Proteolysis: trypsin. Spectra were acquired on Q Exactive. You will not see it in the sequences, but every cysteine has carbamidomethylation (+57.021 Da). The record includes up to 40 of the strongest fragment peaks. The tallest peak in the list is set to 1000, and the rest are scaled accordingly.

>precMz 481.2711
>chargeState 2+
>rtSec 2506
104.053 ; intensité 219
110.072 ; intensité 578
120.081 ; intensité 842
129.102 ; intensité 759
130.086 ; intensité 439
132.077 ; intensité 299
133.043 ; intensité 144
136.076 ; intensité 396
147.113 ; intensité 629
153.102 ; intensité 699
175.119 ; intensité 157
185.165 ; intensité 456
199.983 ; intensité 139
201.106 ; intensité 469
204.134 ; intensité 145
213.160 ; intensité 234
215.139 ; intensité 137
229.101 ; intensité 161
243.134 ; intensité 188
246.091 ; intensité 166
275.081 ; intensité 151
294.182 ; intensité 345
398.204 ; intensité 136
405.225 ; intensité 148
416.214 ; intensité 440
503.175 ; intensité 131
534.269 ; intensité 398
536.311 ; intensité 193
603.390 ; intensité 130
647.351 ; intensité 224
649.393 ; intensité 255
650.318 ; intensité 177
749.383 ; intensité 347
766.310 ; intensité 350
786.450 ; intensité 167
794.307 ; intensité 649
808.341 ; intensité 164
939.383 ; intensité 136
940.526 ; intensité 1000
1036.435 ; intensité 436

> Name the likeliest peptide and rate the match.
IVVFSPDGK, 99%

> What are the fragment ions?
120.08 → imm. F
129.10 → y1-H2O
130.09 → y1-NH3
147.11 → y1
185.17 → a2
204.13 → y2
213.16 → b2
398.20 → y4-H2O
416.21 → y4
650.32 → y6
749.38 → y7

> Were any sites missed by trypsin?
None present.

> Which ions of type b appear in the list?
b2.

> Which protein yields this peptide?
Tetratricopeptide repeat protein (FUT82_11740, A0A0B7H223, Treponema phagedenis), residues 266 to 274.

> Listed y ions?
y1, y2, y4, y6 and y7.